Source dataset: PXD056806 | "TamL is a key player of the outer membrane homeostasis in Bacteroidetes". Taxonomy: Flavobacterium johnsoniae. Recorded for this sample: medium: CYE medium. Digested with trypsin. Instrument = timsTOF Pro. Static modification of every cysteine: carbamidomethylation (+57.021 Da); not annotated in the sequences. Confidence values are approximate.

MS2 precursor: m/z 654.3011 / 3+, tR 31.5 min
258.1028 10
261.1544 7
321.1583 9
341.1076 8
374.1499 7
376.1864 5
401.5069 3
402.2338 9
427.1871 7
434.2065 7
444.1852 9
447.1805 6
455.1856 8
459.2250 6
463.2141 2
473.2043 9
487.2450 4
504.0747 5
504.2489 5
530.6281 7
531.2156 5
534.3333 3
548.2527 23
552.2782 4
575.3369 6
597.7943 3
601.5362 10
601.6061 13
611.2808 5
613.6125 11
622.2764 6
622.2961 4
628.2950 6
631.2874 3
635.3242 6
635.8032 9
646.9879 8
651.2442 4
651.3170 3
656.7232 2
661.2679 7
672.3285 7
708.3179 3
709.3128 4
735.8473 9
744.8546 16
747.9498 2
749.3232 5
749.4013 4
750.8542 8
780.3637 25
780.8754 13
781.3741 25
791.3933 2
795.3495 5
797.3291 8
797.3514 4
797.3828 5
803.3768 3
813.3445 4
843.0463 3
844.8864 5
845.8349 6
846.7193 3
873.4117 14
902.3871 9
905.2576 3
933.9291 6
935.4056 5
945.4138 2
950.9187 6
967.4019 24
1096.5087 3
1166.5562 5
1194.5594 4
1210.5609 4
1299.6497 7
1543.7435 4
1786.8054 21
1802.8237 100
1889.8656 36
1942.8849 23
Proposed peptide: ASGGEAFFVKGDSSSASDNK 99%
Molecular formula: C82H125N23O33 | Intensity explained: 44% | Backbone bonds with an ion: 14 of 19 | Source protein: NAD(P)-dependent dehydrogenase, short-chain alcohol dehydrogenase family (SAMN05444388_10357, A0A1M5KFU3) | Position in protein: 52-71 | Organism: Flavobacterium johnsoniae | Neutral mass: 1959.881 Da
Peak assignments:
261.15  y2
376.19  y3
447.18  y9-NH3 2+
455.19  b6-H2O
463.21  y4
473.20  b6
548.25  y11 2+
597.79  y12 2+
708.32  y7
735.85  y14-H2O 2+
744.85  y14 2+
749.32  b8-H2O
780.36  y15 2+
795.35  y8
844.89  y16 2+
873.41  y17 2+
945.41  y19 2+
967.40  y10
1166.56  b12
1194.56  y12
1802.82  y18
1889.87  y19